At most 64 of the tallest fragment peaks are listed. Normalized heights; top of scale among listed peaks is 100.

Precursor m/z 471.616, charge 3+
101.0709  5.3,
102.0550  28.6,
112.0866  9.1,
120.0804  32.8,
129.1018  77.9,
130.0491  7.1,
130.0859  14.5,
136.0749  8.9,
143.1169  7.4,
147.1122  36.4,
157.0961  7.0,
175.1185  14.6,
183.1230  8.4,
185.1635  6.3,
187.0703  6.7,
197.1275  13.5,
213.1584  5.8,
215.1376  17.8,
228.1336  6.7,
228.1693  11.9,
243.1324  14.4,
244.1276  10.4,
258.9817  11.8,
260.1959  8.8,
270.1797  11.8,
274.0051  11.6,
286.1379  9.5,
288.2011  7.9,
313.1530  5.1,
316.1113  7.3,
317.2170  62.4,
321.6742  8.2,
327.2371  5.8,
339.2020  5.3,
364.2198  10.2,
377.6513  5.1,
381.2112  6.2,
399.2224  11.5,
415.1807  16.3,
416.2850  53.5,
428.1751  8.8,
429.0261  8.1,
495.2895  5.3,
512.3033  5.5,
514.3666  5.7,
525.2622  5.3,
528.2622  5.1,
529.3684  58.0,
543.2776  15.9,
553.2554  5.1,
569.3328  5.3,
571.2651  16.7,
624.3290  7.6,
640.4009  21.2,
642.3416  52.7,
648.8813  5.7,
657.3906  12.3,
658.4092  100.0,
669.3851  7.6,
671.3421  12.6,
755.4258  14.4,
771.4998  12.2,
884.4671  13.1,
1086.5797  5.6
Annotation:
y1+ +K	147.1122
y2+ +I	260.1959
y3+ +G	317.2170
y4+ +V	416.2850
y5+ +I	529.3684
y6+ +E	658.4092
y7+ +I	771.4998
y12++	657.3906
b2+ +VK	228.1693
b3+ +V	327.2371
b6+ +GEE	642.3416
b6++	321.6742
b7+ +I	755.4258
b8+ +E	884.4671
y1-H2O+	129.1018
y1-NH3+	130.0859
y6-H2O+	640.4009
b5-H2O+	495.2895
b6-H2O+	624.3290
int VG	157.0961
int IV-CO	185.1635
int GE	187.0703
int IV	213.1584
int EI-CO	215.1376
int EI	243.1324
int IVG	270.1797
int VGE	286.1379
int GEE	316.1113
int EIVG	399.2224
int VGEE	415.1807
immonium E	102.0550
Putative peptide: VKVGEEIEIVGIK (secure)
Theoretical neutral mass: 1411.8286 Da | Matched intensity: 71% | Bonds covered: 10 of 12 | Stretches of unproven order: G4-E6

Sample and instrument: Conditions of this sample: organism: Synechococcus; treatment: cyanophage infection. The digesting enzyme was trypsin. The fragmentation method was HCD, and the measurements were made on Q Exactive.